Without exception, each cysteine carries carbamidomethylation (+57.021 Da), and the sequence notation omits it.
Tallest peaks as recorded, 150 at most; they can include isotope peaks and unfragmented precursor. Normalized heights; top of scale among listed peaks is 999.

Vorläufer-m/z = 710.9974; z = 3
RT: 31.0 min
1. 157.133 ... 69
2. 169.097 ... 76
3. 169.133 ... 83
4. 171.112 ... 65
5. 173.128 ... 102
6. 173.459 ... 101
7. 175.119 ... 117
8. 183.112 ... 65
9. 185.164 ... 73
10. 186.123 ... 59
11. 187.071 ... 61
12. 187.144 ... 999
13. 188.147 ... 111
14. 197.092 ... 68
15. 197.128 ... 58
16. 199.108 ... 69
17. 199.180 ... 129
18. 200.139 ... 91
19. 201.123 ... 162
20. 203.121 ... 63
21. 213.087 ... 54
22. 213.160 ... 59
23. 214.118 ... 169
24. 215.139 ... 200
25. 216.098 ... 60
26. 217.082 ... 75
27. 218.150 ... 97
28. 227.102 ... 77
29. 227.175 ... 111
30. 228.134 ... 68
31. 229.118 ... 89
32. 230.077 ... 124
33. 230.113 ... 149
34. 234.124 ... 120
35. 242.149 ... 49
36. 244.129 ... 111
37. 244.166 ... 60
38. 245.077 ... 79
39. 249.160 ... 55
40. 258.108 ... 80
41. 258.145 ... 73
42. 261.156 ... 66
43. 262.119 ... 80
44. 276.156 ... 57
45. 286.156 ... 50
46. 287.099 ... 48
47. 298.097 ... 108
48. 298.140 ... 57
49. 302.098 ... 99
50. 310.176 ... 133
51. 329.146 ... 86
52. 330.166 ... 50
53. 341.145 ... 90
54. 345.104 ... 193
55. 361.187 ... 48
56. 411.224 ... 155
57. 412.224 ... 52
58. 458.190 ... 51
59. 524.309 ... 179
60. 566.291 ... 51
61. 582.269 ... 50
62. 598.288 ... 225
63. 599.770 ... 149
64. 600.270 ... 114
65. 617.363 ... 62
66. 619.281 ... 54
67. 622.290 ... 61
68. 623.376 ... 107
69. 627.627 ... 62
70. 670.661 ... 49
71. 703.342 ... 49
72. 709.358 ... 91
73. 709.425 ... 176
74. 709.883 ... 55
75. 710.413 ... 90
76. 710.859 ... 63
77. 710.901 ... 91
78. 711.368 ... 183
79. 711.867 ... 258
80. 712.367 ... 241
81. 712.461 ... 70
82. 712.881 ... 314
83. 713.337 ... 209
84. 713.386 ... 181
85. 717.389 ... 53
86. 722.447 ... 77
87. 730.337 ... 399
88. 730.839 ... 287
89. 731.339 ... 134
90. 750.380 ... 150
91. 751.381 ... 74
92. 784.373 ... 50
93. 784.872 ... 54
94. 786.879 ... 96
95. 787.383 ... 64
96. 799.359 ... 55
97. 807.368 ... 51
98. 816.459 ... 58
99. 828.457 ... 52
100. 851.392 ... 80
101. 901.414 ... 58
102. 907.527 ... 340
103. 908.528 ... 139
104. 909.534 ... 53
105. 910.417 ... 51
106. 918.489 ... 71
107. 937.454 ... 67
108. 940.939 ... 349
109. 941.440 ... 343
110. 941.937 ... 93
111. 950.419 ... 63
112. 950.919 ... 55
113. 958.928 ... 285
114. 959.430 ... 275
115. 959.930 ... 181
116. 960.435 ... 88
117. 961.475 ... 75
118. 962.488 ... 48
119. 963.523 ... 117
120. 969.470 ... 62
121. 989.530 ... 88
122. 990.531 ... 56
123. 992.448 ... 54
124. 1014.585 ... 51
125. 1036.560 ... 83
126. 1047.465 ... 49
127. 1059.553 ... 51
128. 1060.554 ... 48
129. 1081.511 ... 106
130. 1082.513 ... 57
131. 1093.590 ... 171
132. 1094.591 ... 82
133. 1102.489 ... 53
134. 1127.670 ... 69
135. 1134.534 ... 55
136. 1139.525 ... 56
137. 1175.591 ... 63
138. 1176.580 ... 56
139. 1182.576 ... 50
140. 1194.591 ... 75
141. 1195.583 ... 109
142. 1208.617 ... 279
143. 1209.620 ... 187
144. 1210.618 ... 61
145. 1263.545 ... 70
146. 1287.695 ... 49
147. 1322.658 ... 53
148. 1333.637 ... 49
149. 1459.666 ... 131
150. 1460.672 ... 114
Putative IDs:
1) TIDNDLPVTDHCPGYGSAAK, 90%
Calculated monoisotopic mass: 2129.9688 Da
Error: +0.7 ppm
Bonds covered: 9 of 19
Observed mass: 2129.970 Da
Order taken from the database: T1-I2, N4-D5, P7-V8, T9-D10, P13-A18, A19-K20
Matched peaks: 187.144 = a2, 188.147 = a2 isotope, 197.128 = b2-H2O, 200.139 = y2-H2O, 201.123 = y2-NH3, 215.139 = b2, 216.098 = int GSA, 218.150 = y2, 230.113 = int SAA, 330.166 = b3, 345.104 = int DND, 458.190 = int IDND, 730.337 = y14 2+, 730.839 = y14 2+ isotope, 731.339 = y14 2+ 2nd isotope, 750.380 = y8, 751.381 = y8 isotope, 786.879 = y15 2+, 787.383 = y15 2+ isotope, 901.414 = y17 2+, 910.417 = y9, 950.419 = y18-NH3 2+, 950.919 = y18-NH3 2+ isotope, 958.928 = y18 2+, 959.430 = y18 2+ isotope, 959.930 = y18 2+ 2nd isotope, 960.435 = y18 2+ 3rd isotope, 1047.465 = y10, 1263.545 = y12, 1459.666 = y14, 1460.672 = y14 isotope

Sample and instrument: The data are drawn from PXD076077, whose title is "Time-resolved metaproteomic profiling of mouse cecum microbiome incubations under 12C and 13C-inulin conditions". The peptides result from digestion with trypsin. Spectra were recorded on Orbitrap Fusion using HCD fragmentation.